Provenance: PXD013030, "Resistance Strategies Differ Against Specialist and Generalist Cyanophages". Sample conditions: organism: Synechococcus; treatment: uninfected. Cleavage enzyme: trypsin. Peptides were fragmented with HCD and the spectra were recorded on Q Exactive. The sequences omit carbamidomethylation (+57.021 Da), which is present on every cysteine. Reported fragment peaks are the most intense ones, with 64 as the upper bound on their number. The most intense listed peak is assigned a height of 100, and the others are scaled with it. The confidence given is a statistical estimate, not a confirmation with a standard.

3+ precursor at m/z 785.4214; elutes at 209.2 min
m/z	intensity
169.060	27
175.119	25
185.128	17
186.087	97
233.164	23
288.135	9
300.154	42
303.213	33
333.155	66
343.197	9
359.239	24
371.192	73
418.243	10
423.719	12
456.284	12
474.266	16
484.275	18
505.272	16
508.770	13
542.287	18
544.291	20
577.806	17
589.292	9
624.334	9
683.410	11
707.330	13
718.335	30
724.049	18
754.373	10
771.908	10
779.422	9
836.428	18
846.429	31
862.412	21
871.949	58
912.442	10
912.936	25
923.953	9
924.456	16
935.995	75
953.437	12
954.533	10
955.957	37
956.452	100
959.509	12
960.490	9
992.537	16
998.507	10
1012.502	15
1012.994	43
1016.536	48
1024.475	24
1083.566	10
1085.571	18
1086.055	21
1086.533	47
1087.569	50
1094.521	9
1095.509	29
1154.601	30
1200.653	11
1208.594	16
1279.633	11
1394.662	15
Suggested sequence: ALDAIKAEAAEAIAGLKEDDAIR [high]
Mods: none
Calculated monoisotopic mass: 2353.2489 Da
Backbone bonds with an ion: 19 of 22
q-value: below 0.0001
Stretches of unproven order: A1-L2, A21-I22
Explained peaks: y1 175.12, y3 359.24, y4 474.27, y5 589.29, y6 718.34, y7 846.43, y7++ 423.72, y8 959.51, y9 1016.54, y9++ 508.77, y10 1087.57, y10++ 544.29, y11 1200.65, y15++ 771.91, y16++ 836.43, y17++ 871.95, y18++ 936.00, y19++ 992.54, y21++ 1085.57, y21+++ 724.05, b2 185.13, b3 300.15, b4 371.19, b5 484.28, b7 683.41, b10 954.53, b11 1083.57, b11++ 542.29, b12 1154.60, b12++ 577.81, b20++ 998.51, a4 343.20, a5 456.28, prec-H2O+++ 779.42